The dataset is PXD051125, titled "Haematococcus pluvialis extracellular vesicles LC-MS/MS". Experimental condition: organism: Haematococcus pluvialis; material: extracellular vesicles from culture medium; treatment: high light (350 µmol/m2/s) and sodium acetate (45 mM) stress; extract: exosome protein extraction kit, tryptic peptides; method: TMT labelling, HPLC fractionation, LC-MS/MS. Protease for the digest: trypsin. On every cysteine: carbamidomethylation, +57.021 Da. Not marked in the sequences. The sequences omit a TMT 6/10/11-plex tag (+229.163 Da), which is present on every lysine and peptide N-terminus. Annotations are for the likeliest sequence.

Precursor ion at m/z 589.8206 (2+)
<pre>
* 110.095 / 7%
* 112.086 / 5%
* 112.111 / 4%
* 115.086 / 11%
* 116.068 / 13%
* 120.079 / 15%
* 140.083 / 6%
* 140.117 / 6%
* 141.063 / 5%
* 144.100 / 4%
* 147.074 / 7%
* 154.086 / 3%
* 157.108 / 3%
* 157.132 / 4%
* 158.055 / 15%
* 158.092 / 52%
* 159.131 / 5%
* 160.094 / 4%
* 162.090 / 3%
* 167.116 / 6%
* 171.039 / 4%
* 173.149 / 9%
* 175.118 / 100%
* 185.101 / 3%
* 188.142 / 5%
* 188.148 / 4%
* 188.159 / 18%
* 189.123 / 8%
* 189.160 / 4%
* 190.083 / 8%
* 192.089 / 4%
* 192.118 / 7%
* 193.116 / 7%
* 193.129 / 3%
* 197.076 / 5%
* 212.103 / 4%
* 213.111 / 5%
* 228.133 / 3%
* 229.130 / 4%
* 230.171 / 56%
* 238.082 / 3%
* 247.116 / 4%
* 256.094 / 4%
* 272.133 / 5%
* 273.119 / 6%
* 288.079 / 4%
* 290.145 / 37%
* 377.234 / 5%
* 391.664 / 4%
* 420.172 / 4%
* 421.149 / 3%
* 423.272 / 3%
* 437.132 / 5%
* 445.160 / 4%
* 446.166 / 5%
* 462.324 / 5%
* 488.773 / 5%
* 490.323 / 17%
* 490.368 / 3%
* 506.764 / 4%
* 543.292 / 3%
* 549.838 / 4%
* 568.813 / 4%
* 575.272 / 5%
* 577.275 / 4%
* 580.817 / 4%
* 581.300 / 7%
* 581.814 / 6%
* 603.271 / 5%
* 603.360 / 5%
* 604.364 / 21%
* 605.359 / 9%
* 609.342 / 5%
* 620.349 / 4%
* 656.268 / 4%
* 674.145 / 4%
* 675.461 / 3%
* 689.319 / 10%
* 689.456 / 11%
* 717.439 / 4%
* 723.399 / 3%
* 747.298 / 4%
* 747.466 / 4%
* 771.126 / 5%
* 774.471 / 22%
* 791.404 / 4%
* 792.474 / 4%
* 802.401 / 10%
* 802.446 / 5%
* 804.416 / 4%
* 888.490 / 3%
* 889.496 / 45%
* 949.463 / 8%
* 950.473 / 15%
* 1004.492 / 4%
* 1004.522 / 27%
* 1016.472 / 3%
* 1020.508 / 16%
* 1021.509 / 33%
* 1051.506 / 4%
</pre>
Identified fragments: 175.118 = y1 +R, 290.145 = y2 +D, 575.272 = y5 +LGD, 689.319 = y6 +N, 802.401 = y7 +I, 377.234 = b1 +F, 490.323 = b2 +I, 604.364 = b3 +N, 717.439 = b4 +L, 774.471 = b5 +G, 889.496 = b6 +D, 1004.522 = b7 +D, 157.108 = y1-H2O, 158.092 = y1-NH3, 272.133 = y2-H2O, 273.119 = y2-NH3, 445.160 = y4-NH3, 462.324 = a2, 689.456 = a4, 580.817 = parent-H2O^2, 581.300 = parent-NH3^2, 228.133 = int IN, 112.086 = imm R-NH3, 120.079 = imm F, 230.171 = intact tag
Top candidate: FINLGDDR (confident, 98%)
PTMs: only the fixed ones
Matched intensity: 53%
Order not fixed by the main ion series: none